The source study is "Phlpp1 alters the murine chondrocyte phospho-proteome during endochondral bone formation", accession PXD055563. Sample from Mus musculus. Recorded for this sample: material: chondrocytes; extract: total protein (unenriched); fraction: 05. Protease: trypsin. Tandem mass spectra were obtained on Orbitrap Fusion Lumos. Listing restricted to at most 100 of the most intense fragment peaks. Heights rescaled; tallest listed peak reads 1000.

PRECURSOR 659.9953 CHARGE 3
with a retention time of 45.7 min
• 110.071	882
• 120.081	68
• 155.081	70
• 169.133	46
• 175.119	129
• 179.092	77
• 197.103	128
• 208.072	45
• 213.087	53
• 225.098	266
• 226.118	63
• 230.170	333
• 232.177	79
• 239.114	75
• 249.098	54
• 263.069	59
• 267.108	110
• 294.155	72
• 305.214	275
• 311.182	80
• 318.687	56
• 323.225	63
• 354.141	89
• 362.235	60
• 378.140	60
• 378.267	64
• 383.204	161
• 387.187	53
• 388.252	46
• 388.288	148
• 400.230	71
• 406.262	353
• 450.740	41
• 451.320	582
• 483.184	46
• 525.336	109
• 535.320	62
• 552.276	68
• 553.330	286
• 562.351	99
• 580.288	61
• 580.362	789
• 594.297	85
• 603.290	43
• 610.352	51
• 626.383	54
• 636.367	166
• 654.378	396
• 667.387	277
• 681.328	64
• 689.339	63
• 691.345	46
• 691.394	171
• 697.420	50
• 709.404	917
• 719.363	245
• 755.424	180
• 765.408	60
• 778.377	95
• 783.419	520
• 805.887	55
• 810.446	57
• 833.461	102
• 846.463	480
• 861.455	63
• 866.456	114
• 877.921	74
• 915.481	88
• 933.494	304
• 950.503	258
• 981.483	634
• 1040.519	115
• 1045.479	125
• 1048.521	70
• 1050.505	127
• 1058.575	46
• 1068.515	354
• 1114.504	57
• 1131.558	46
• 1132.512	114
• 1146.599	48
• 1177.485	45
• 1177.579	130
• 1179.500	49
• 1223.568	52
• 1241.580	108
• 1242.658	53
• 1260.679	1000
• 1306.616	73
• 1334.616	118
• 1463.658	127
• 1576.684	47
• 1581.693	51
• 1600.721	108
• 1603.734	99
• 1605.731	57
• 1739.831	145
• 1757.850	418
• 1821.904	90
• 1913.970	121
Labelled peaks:
451.320 → y1
580.362 → y2
709.404 → y3
846.463 → y4
933.494 → y5
1048.521 → y6
406.262 → b1
553.330 → b2
654.378 → b3
783.419 → b4
1045.479 → b6
1132.512 → b7
562.351 → y2-H2O
691.394 → y3-H2O
915.481 → y5-H2O
1131.558 → y7-CH4SO
535.320 → b2-H2O
636.367 → b3-H2O
765.408 → b4-H2O
866.456 → b5-CH4SO
981.483 → b6-CH4SO
1068.515 → b7-CH4SO
1114.504 → b7-H2O
1334.616 → b9-CH4SO
1463.658 → b10-CH4SO
378.267 → a1
525.336 → a2
626.383 → a3
755.424 → a4
197.103 → internal SH-CO
225.098 → internal SH
239.114 → internal HE-CO
249.098 → internal HE-H2O
263.069 → internal M[+15.9949]D
267.108 → internal HE
354.141 → internal SHE
483.184 → internal SHEE
110.071 → H immonium
120.081 → F immonium
305.214 → cleaved tag
Candidate: [+304.2071]-TFTEM[+15.9949]DSHEEK[+304.2071], 0.99
Modifications: a TMTpro tag on the N-terminus, oxidation on M5 and a TMTpro tag on K11
Chemical formula: C72[13C]14H134N16[15N]4O30S
Calculated mass: 1976.9647 Da
Precursor error: -0.3 ppm
Explained intensity: 59%
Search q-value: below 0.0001
Protein match: Coatomer subunit delta (Arcn1, Q5XJY5)
Protein positions: 132-142
Protein's organism: Mus musculus
Neutral mass: 1976.964 Da
Stretches of unproven order: none